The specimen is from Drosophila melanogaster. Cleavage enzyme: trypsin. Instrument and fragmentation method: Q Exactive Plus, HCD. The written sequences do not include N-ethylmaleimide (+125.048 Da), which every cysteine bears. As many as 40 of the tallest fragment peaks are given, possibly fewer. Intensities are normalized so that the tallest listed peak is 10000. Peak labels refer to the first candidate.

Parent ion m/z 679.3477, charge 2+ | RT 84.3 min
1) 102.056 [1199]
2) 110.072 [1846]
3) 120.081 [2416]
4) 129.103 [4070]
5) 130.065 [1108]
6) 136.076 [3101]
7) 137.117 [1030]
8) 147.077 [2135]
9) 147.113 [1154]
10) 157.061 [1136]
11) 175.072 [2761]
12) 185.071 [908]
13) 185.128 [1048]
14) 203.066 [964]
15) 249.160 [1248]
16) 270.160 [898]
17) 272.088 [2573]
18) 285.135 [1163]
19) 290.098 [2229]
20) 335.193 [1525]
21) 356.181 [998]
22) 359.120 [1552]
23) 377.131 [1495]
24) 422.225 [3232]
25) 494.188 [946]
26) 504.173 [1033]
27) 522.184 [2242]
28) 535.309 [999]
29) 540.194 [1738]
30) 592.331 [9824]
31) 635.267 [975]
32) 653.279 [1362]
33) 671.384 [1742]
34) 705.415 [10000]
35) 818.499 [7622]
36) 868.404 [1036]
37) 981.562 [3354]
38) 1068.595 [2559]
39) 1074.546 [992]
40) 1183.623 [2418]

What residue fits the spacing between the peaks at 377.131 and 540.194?
Observed 163.063, residue mass 163.063, matched to tyrosine (Y).

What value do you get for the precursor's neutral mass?
Evaluating 2 × (m/z − 1.00728) gives 1356.681 Da.

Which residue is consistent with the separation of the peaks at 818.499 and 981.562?
For a gap of 163.063, the match is tyrosine (Y), with residue mass 163.063.

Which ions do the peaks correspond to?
{"y1 +K": 147.113, "y3 +ST": 335.193, "y4 +S": 422.225, "y5 +L": 535.309, "y6 +G": 592.331, "y7 +L": 705.415, "y8 +I": 818.499, "y9 +Y": 981.562, "y10 +S": 1068.595, "y11 +D": 1183.623, "b2 +SS": 175.072, "b3 +D": 290.098, "b4 +S": 377.131, "b5 +Y": 540.194, "b6 +I": 653.279, "y1-H2O": 129.103, "b2-H2O": 157.061, "b3-H2O": 272.088, "b4-H2O": 359.120, "b5-H2O": 522.184, "b6-H2O": 635.267, "a2": 147.077, "internal-SD": 203.066, "imm Y": 136.076}

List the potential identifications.
SSDSYILGLSSTK
ID confidence: confident

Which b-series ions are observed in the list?
b2, b3, b4, b5 and b6.

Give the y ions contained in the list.
y1, y3, y4, y5, y6, y7, y8, y9, y10 and y11.

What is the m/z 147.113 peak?
The annotation at m/z 147.113 is y1, which stands for the last residue (K), charge 1+.

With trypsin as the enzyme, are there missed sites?
None present.